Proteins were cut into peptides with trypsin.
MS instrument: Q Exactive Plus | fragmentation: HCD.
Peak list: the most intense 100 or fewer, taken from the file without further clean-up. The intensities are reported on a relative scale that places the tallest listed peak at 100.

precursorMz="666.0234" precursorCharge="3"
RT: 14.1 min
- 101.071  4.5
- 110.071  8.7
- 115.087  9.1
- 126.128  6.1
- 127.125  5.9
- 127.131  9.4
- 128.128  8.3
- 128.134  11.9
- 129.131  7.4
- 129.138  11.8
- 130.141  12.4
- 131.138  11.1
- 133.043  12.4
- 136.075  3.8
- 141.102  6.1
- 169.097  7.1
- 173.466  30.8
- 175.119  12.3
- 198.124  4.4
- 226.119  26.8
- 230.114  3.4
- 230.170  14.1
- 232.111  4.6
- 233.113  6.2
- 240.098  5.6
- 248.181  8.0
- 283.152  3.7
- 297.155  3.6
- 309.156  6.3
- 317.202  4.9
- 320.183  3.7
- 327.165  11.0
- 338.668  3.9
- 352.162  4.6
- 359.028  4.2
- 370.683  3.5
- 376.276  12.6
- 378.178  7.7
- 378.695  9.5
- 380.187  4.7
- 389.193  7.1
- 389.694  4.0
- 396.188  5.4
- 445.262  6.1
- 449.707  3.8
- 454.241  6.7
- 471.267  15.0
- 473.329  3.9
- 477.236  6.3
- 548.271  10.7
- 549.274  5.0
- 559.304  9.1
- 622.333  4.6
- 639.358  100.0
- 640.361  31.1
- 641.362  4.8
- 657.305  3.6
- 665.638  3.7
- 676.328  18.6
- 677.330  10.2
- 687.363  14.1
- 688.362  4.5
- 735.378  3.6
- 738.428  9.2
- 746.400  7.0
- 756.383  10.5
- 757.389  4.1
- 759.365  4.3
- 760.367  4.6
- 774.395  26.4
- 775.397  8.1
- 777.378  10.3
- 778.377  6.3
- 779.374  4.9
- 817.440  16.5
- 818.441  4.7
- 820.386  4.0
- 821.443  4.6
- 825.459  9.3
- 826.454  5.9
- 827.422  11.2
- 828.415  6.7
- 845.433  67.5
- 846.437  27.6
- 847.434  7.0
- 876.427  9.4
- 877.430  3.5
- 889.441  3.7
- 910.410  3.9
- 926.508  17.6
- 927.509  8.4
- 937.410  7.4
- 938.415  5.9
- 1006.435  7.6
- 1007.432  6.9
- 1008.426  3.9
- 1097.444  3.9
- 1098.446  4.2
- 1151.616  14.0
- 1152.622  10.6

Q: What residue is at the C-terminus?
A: Arginine, written R.

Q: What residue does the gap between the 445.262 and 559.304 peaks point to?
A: Subtraction gives 114.042, which matches the residue mass of asparagine (N) (114.043).

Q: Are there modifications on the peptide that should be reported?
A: Yes (a TMT 6/10/11-plex tag on the N-terminus).

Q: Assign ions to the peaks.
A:
ion	m/z
y1 +R	175.119
y4 +PAQ	471.267
y6 +PA	639.358
y6^2	320.183
y7 +V	738.428
y8 +S	825.459
y9 +T	926.508
y11 +PQ	1151.616
b1 +[+229.1629]-S	317.202
b2 +Q	445.262
b3 +N	559.304
b4 +Q	687.363
b5 +S	774.395
b6 +A	845.433
y4-17	454.241
y6-17	622.333
b5-18	756.383
b6-18	827.422
a5	746.400
a6	817.440
internal AP-28	141.102
internal AP	169.097
internal PQ-28	198.124
internal PQ	226.119
internal QT	230.114
internal APQ	297.155
internal PQT-18	309.156
internal PQT	327.165
immonium Q	101.071
whole tag	230.170
reporter ion	126.128
reporter ion	127.125
reporter ion	127.131
reporter ion	128.128
reporter ion	128.134
reporter ion	129.131
reporter ion	129.138
reporter ion	130.141
reporter ion	131.138
y6 iso1	640.361
y6 iso2	641.362
b4 iso1	688.362
b5-18 iso1	757.389
b5 iso1	775.397
a6 iso1	818.441
b6 iso1	846.437
b6 iso2	847.434
y9 iso1	927.509
y11 iso1	1152.622

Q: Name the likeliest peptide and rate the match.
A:
1) [+229.1629]-SQNQSAPQTSVPAPAQR (99%)